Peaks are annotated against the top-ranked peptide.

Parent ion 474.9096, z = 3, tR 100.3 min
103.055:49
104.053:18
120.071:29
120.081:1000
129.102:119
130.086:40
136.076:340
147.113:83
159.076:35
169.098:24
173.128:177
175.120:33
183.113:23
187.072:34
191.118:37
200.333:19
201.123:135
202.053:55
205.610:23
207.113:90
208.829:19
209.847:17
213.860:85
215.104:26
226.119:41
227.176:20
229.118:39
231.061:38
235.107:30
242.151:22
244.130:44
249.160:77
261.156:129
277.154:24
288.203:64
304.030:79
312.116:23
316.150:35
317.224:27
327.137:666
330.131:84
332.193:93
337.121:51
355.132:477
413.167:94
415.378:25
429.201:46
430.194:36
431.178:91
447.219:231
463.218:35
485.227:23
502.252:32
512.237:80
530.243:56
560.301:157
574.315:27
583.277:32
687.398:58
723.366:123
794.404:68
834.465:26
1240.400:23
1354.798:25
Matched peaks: 147.113 (y1); 261.156 (y2); 332.193 (y3); 447.219 (y4); 560.301 (y5); 723.366 (y6); 794.404 (y7); 201.123 (b2); 316.150 (b3); 431.178 (b4); 530.243 (b5); 129.102 (y1-H2O); 130.086 (y1-NH3); 244.130 (y2-NH3); 430.194 (y4-NH3); 183.113 (b2-H2O); 413.167 (b4-H2O); 512.237 (b5-H2O); 173.128 (a2); 502.252 (a5); 330.131 (int(VN(+0.98)D)); 429.201 (int(VN(+0.98)DV)); 463.218 (int(AYID)); 136.076 (Y immonium)
Proposed peptide: TVN(+0.98)DVVAYIDANK
Conf.: near certain, 99%
Calculated mass: 1421.7038 Da; Precursor mass error: +2.2 ppm; Intensity explained: 40%; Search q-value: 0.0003; Protein match: Acyl carrier protein (acpP, A0ABN0BBZ6); Position in protein: 64-76; Species: Helicobacter cinaedi; Precursor neutral mass: 1421.707 Da; Order not fixed by the main ion series: T1-V2

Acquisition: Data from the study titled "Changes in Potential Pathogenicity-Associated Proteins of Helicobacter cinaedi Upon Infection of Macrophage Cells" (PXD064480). organism=Helicobacter cinaedi CCUG 18818 = ATCC BAA-847. The protease used was trypsin. Instrument of acquisition: Q Exactive HF.